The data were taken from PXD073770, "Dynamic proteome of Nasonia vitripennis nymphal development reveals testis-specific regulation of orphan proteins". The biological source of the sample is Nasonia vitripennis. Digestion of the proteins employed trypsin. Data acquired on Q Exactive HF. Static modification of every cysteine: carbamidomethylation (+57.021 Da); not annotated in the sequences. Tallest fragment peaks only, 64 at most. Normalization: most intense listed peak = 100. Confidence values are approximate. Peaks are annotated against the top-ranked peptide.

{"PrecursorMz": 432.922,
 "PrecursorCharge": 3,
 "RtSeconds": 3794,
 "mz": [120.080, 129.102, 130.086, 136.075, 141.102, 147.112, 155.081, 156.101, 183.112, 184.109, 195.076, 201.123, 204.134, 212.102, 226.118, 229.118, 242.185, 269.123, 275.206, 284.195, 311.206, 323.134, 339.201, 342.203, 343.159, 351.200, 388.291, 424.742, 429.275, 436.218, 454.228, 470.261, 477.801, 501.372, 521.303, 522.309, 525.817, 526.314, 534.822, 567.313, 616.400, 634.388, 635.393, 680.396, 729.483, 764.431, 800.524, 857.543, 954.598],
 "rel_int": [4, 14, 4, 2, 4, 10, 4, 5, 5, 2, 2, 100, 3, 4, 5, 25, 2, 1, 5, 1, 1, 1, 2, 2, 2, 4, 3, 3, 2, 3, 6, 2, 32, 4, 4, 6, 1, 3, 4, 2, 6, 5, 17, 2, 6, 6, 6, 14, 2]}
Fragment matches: 147.112 = y1 +K, 275.206 = y2 +K, 388.291 = y3 +L, 501.372 = y4 +I, 616.400 = y5 +D, 729.483 = y6 +L, 800.524 = y7 +A, 857.543 = y8 +G, 429.275 = y8^2, 954.598 = y9 +P, 477.801 = y9^2, 534.822 = y10^2 +N, 229.118 = b2 +DI, 343.159 = b3 +N, 129.102 = y1-18, 130.086 = y1-17, 525.817 = y10-18^2, 526.314 = y10-17^2, 567.313 = b11-17^2, 201.123 = a2, 155.081 = internal PG, 184.109 = internal NP-28, 212.102 = internal NP, 226.118 = internal PGA, 242.185 = internal LK, 269.123 = internal NPG, 339.201 = internal PGAL, 454.228 = internal PGALD
Rank 1: DINPGALDILKK, confident, 99%
Molecular formula: C58H101N15O18; Monoisotopic mass: 1295.7449 Da; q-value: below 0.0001; Taxon: Nasonia vitripennis
Probable second peptide in the scan: VEIGLFGK [z=2] - 204.134 = y2, 342.203 = b3, 351.200 = y3, 521.303 = y5, 634.388 = y6